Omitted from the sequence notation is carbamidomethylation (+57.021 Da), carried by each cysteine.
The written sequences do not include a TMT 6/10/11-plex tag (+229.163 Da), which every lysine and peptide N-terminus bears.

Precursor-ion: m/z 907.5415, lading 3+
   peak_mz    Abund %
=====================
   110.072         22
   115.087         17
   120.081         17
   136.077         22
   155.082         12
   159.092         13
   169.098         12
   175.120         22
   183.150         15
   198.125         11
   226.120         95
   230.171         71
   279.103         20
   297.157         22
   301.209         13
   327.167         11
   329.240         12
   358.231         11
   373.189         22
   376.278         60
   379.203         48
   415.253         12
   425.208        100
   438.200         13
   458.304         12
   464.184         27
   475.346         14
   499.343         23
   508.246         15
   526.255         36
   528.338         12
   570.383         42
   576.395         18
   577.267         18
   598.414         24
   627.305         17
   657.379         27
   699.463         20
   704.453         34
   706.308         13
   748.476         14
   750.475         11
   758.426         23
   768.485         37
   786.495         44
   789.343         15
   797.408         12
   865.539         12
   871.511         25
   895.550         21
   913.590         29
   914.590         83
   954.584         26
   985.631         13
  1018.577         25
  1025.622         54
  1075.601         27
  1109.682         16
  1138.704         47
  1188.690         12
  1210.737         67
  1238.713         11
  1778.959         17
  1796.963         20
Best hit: VLGVTSPAALPQFPGAAPIGATVK
Estimated confidence: 99%
Could also be: none
PTMs: only the fixed ones; Calculated mass: 2719.6042 Da; Bonds covered: 15 of 23; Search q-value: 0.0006; Taxon: Cupriavidus necator; Neutral mass: 2719.603 Da
Fragment annotation:
imm. F 120.081
int PGA 226.120
cleaved tag 230.171
int PGAA 297.157
int SPAA 327.167
b1 329.240
int PQF 373.189
y1 376.278
y2 475.346
b3 499.343
y3 576.395
b4 598.414
b5 699.463
y5 704.453
b6-H2O 768.485
b6 786.495
b7-H2O 865.539
y7 914.590
b8 954.584
y8 985.631
b9 1025.622
b10 1138.704
y11 1210.737

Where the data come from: Origin (species): Cupriavidus necator H16. Sample conditions: strain: H16; material: cells. Cleavage enzyme: trypsin. Acquisition was done on Q Exactive. Peaks come from MaxQuant's processed lists, in which most multiply charged fragments are given as 1+.